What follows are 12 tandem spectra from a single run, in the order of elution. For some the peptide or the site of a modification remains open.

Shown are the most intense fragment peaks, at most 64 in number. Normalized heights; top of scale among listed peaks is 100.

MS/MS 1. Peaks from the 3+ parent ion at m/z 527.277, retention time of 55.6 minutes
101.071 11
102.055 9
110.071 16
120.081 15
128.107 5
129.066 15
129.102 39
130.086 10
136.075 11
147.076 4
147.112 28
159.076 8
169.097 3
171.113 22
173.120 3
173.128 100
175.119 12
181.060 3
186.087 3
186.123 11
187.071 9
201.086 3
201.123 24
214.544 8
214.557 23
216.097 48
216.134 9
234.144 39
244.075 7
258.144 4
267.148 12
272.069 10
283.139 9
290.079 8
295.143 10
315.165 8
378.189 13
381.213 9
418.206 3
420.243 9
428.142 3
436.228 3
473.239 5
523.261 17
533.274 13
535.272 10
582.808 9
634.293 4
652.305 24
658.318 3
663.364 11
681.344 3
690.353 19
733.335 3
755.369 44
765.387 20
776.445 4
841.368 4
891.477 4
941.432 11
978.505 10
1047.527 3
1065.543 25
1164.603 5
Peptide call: none found

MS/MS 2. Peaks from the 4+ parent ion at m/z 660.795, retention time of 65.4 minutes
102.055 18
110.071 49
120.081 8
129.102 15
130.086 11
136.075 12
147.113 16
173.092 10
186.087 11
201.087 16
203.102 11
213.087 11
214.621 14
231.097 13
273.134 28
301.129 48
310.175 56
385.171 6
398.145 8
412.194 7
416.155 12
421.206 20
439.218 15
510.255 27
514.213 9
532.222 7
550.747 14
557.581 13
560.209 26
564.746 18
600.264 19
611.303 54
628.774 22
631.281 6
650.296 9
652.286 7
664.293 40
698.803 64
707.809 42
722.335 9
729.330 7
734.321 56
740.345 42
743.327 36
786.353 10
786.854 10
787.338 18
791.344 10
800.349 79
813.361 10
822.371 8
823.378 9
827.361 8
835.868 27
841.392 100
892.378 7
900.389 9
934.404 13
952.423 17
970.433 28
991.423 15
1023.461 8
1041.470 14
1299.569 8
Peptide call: HYDSGVQFGHAGASANAESE[+14.0157]TAEYK 40% or HYDSGVQFGHAGASANAE[+14.0157]SETAEYK 10%
Too few site-determining ions to place the modification firmly.
Peak identities under the best match:
147.113: y1
310.175: y2
439.218: y3
510.255: y4
611.303: y5
841.392: y7
970.433: y8
1041.470: y9
301.129: b2
416.155: b3
560.209: b5
787.338: b7
934.404: b8
991.423: b9
564.746: b10^2+
600.264: b11^2+
628.774: b12^2+
664.293: b13^2+
707.809: b14^2+
743.327: b15^2+
800.349: b16^2+
835.868: b17^2+
557.581: b17^3+
900.389: b18^2+
129.102: y1-H2O
130.086: y1-NH3
421.206: y3-H2O
823.378: y7-H2O
412.194: y7-H2O^2+
952.423: y8-H2O
1023.461: y9-H2O
398.145: b3-H2O
698.803: b14-H2O^2+
734.321: b15-H2O^2+
791.344: b16-H2O^2+
827.361: b17-NH3^2+
273.134: a2
173.092: internal TA
186.087: internal AN
201.087: internal AE
203.102: internal SE[+14.0157]-CO
213.087: internal SE[+14.0157]-H2O
231.097: internal SE[+14.0157]
102.055: imm E
110.071: imm H
120.081: imm F
136.075: imm Y

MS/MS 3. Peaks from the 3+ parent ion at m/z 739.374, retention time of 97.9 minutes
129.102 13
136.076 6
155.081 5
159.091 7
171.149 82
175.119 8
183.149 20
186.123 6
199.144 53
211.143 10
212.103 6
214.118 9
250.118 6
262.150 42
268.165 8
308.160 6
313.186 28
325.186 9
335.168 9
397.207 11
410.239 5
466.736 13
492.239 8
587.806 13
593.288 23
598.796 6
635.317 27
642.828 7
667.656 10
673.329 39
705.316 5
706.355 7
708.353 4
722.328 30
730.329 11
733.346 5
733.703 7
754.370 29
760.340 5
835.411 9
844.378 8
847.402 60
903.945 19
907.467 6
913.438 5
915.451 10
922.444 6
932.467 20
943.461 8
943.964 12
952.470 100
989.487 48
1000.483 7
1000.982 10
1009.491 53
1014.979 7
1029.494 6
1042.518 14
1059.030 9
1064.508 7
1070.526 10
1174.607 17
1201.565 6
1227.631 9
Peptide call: VVNPLGEPVDGKGPIETTESR plus a sodium ion in place of a proton (+21.982 Da), site not determined 90%
Peak identities:
175.119: y1
262.150: y2
492.239: y4
593.288: y5
722.328: y6
835.411: y7
932.467: y8
466.736: y8^2+
989.487: y9
1174.607: y11
587.806: y11^2+
754.370: y14^2+
847.402: y16^2+
903.945: y17^2+
952.470: y18^2+
635.317: y18^3+
1009.491: y19^2+
673.329: y19^3+
1059.030: y20^2+
706.355: y20^3+
199.144: b2
313.186: b3
410.239: b4
1042.518: b10
1227.631: b12
642.828: b13^2+
943.461: y18-H2O^2+
943.964: y18-NH3^2+
1000.483: y19-H2O^2+
1000.982: y19-NH3^2+
171.149: a2
733.703: precursor-NH3^3+
155.081: internal GP
183.149: internal PL-CO
186.123: internal GK
211.143: internal PL
212.103: internal NP
214.118: internal VN
268.165: internal PLG
325.186: internal NPL
397.207: internal PLGE

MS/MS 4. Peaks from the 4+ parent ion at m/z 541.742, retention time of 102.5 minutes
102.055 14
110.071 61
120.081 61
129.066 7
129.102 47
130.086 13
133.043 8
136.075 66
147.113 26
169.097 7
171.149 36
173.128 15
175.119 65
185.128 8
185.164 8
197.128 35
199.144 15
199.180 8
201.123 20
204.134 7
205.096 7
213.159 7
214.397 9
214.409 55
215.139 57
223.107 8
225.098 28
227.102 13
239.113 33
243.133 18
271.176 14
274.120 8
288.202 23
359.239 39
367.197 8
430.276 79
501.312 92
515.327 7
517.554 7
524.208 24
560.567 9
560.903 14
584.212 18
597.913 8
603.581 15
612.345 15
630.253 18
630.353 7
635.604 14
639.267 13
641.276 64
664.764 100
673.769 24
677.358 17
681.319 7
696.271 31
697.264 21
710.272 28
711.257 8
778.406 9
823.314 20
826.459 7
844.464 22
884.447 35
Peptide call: EILEEHSLC[+57.0215]AGC[+57.0215]PEAAALR plus a calcium ion in place of two protons (+37.947 Da), site not determined 90%
Peak identities:
175.119: y1
288.202: y2
359.239: y3
430.276: y4
501.312: y5
630.353: y6
560.567: y15^3+
603.581: y16^3+
641.276: y17^3+
243.133: b2
271.176: y2-NH3
612.345: y6-H2O
630.253: b11-H2O^2+
710.272: b12-H2O^2+
823.314: b14-H2O^2+
102.055: a1
215.139: a2
129.066: internal AG
173.128: internal SL-CO
185.128: internal AL
201.123: internal SL
225.098: internal HS
227.102: internal PE
274.120: internal LC[+57.0215]
110.071: imm H
133.043: imm C(cam)
560.903: y15^3+ M+1

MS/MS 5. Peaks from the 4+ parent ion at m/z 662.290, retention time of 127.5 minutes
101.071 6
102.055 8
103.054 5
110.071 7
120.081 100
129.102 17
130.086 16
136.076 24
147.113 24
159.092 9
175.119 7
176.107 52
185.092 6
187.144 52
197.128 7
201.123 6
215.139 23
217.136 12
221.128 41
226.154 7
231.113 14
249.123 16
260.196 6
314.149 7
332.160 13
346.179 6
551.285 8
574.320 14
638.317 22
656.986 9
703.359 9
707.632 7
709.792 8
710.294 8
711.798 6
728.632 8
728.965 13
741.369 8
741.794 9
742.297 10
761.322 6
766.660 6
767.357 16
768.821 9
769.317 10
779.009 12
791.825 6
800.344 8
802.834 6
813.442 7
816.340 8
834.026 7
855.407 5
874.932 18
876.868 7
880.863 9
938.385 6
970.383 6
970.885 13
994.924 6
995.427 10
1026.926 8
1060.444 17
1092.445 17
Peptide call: FTTIMLDNEVYGNTGGQESGM[+15.9949]SIK plus a calcium ion in place of two protons (+37.947 Da), site not determined 40%
Peak identities:
147.113: y1
260.196: y2
551.285: y5
638.317: y6
767.357: y7
970.383: y18^2+
1026.926: y19^2+
1092.445: y20^2+
249.123: b2
129.102: y1-H2O
130.086: y1-NH3
574.320: y6-CH4SO
703.359: y7-CH4SO
938.385: y18-CH4SO^2+
994.924: y19-CH4SO^2+
1060.444: y20-CH4SO^2+
231.113: b2-H2O
332.160: b3-H2O
221.128: a2
346.179: internal TIM
101.071: imm Q
102.055: imm E
120.081: imm F
136.076: imm Y
995.427: y19-CH4SO^2+ M+1

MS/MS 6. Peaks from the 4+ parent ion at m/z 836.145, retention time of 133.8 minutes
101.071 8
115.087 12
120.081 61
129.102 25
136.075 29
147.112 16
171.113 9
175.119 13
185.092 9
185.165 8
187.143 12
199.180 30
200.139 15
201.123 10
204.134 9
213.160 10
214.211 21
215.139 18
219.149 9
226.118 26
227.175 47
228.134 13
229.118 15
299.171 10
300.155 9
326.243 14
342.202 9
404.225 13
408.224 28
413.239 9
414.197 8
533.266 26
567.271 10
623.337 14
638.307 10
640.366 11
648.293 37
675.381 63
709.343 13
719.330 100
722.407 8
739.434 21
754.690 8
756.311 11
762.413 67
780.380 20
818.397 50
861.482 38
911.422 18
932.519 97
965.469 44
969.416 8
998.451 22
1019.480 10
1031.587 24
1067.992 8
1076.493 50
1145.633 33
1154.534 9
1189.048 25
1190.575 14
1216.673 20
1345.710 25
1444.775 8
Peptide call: no confident match

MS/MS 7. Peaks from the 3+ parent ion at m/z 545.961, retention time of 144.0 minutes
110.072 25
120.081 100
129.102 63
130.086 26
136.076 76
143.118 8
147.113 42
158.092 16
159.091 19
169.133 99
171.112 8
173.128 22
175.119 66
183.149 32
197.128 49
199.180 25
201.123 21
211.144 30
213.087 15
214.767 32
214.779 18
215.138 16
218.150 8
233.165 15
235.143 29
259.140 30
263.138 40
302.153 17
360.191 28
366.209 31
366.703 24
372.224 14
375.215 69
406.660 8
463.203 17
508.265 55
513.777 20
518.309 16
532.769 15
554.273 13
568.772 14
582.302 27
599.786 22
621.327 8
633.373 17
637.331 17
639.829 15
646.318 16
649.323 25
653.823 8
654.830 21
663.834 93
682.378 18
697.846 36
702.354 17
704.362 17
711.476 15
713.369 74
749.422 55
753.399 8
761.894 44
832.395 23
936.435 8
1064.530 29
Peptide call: LPVYVAEDPLLAVAK, carrying a calcium ion in place of two protons (+37.947 Da) at an undetermined site 90%
Peak identities:
147.113: y1
218.150: y2
711.476: y7
1064.530: y10
532.769: y10^2+
582.302: y11^2+
663.834: y12^2+
713.369: y13^2+
761.894: y14^2+
508.265: y14^3+
211.144: b2
129.102: y1-H2O
130.086: y1-NH3
201.123: y2-NH3
654.830: y12-H2O^2+
704.362: y13-H2O^2+
183.149: a2
360.191: internal PVY
136.076: imm Y

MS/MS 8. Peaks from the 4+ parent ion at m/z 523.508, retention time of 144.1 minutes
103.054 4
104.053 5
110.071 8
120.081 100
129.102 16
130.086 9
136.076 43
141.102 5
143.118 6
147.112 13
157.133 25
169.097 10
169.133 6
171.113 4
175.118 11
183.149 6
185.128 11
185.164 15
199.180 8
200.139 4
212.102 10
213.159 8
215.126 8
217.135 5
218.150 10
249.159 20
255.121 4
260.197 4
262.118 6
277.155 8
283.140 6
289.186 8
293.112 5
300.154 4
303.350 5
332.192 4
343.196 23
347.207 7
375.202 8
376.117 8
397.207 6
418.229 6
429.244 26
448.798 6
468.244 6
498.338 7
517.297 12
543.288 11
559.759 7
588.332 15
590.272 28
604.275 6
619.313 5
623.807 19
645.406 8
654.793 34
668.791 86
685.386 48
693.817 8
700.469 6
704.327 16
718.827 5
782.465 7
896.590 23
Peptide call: YIYEYLGGPIEVINPNAK + a calcium ion in place of two protons (+37.947 Da) (site open) 40%
Peak identities:
147.112: y1
218.150: y2
332.192: y3
429.244: y4
215.126: y4^2+
543.288: y5
623.807: y12^2+
277.155: b2
129.102: y1-H2O
130.086: y1-NH3
200.139: y2-H2O
249.159: a2
136.076: imm Y

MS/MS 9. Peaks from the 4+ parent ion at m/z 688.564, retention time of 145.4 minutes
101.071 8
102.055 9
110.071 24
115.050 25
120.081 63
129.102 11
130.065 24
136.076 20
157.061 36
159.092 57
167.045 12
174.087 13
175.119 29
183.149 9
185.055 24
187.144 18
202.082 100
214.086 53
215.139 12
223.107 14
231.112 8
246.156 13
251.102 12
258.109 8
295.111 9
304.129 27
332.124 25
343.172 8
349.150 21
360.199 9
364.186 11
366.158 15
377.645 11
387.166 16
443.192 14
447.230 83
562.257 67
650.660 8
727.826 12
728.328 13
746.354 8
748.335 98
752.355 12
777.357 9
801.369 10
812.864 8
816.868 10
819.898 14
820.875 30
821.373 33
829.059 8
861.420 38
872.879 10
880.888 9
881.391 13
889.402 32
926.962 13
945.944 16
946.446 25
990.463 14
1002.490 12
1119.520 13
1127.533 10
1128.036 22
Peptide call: no reliable match

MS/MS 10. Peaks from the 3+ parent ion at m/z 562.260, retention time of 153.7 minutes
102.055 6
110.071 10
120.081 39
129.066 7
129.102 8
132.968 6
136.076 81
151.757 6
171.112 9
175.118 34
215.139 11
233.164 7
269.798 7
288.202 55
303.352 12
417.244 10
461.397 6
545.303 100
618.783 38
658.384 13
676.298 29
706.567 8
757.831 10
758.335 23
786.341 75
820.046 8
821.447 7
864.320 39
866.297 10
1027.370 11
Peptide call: IGYDFMDYLGAELR plus a sodium ion in place of a proton (+21.982 Da), site not determined 45% or LGYDFMDYLGAELR + a sodium ion in place of a proton (+21.982 Da) (site open) 45%
These differ only by I and L, which have the same mass.
Peak identities under the best match:
175.118: y1
288.202: y2
417.244: y3
545.303: y5
658.384: y6
821.447: y7
618.783: y10^2+
676.298: y11^2+
757.831: y12^2+
786.341: y13^2+
171.112: b2
864.320: b7
1027.370: b8
129.066: internal GA
102.055: imm E
120.081: imm F
136.076: imm Y

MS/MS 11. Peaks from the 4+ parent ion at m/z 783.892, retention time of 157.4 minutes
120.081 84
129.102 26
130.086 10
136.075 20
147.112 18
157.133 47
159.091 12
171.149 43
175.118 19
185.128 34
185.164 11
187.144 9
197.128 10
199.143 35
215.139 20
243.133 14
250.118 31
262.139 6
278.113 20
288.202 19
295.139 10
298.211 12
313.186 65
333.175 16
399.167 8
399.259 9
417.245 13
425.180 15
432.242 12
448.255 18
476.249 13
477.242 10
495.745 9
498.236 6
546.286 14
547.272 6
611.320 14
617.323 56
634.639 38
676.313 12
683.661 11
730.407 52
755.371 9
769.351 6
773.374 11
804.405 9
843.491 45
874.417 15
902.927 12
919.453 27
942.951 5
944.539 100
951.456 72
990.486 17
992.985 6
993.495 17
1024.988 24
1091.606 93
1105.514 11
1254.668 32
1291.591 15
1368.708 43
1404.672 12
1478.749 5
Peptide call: no reliable match

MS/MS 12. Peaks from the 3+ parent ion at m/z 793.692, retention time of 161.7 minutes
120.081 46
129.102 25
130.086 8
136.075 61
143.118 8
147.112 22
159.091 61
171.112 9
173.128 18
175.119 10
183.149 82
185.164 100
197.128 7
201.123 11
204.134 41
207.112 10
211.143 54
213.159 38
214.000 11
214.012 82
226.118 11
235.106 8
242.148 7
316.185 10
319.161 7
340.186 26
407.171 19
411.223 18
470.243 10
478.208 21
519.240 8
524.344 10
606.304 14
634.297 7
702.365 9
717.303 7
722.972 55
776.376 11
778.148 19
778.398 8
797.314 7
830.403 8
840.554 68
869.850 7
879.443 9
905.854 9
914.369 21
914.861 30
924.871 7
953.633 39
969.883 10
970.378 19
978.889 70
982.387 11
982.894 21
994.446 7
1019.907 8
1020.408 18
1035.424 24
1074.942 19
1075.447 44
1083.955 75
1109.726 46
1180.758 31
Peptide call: VLPIEAYGIEMMSMGSLAEDGK + a calcium ion in place of two protons (+37.947 Da) (site open) 90%
Peak identities:
147.112: y1
204.134: y2
319.161: y3
519.240: y5
776.376: y8
994.446: y10
797.314: y15^2+
914.369: y17^2+
978.889: y18^2+
1035.424: y19^2+
1083.955: y20^2+
722.972: y20^3+
213.159: b2
129.102: y1-H2O
130.086: y1-NH3
905.854: y17-NH3^2+
969.883: y18-H2O^2+
970.378: y18-NH3^2+
1074.942: y20-H2O^2+
1075.447: y20-NH3^2+
185.164: a2
340.186: internal PIE
411.223: internal PIEA
136.075: imm Y

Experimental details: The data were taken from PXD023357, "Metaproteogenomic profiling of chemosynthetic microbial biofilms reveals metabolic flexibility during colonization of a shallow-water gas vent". Proteins extracted in Laemmli buffer with DTT, sonication, 95 °C, then urea; SDS-PAGE in-gel tryptic digest; label-free nanoLC-MS/MS on C18 with Q Exactive HF, data-dependent top-20 HCD; X!Tandem search against metagenomes. Recorded for this sample: organism: microbial mat metagenome (Epsilon- and Gammaproteobacteria); material: filamentous microbial biofilm; setting: shallow-water marine gas vent, about 3 m depth; extract: total protein, Laemmli buffer and urea, in-gel trypsin digest; method: label-free nanoLC-MS/MS, C18, Q Exactive HF, data-dependent acquisition. Protease for the digest: trypsin.